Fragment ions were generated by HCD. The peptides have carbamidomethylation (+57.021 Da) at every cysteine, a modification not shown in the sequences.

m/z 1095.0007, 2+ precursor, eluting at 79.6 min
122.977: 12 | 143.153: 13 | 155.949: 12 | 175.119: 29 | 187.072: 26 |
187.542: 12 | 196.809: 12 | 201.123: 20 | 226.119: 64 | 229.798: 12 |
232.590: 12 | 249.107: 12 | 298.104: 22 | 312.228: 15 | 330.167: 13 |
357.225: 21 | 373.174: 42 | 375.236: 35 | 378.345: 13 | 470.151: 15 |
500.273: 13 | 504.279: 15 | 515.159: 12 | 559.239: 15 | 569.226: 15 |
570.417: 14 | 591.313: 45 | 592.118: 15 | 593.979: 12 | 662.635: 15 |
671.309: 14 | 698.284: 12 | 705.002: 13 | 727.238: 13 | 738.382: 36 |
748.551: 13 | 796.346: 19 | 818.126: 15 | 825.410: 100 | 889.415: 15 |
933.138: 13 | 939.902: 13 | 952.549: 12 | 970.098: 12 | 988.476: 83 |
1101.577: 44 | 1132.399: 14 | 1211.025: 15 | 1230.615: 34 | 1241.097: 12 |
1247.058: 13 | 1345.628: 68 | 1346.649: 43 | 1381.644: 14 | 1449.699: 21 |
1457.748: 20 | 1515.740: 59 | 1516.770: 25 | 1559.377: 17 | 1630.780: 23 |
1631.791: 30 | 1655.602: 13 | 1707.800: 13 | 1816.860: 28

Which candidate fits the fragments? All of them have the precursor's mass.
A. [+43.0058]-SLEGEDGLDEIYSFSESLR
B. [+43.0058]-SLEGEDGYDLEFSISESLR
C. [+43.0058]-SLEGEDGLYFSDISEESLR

Candidate A, [+43.0058]-SLEGEDGLDEIYSFSESLR. Matches among the b and y ions: 14 for A, 8 for B and 8 for C.

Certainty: high
Fragment assignments: 175.119 y1, 187.072 int(EG), 201.123 int(SL), 226.119 b2-H2O, 330.167 int(ESL), 357.225 y3-H2O, 373.174 b3, 375.236 y3, 504.279 y4, 559.239 b5, 591.313 y5, 738.382 y6, 825.410 y7, 988.476 y8, 1101.577 y9, 1230.615 y10, 1345.628 y11, 1515.740 y13, 1630.780 y14, 1631.791 y14 13C